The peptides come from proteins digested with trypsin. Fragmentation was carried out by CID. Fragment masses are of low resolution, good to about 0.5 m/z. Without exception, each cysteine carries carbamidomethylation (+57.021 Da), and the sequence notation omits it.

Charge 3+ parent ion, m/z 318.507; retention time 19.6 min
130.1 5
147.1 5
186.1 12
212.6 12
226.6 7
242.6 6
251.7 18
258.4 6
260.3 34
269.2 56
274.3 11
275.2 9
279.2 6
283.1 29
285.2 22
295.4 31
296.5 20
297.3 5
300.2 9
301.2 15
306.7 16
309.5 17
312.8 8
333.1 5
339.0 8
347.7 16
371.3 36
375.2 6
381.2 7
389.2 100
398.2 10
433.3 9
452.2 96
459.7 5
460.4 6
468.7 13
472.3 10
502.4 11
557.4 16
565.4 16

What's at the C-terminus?
Lysine, symbol K.

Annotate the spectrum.
ion	m/z
y3	389.2
b4	452.2
y2	260.3
b5++	283.1
y4++	251.7
b6++	347.7
b5	565.4
y4	502.4
b5-H2O++	274.3
p-H2O+++	312.8
b4++	226.6
b3	381.2
y1-NH3	130.1
y1	147.1

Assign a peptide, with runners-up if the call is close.
NHEALEIK (confidence 99%)

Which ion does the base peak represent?
m/z 389.2 = y3; the last 3 residues (EIK), charge 1+.

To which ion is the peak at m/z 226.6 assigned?
m/z 226.6 is assigned as b4++, that is, the first 4 residues (NHEA), charge 2+.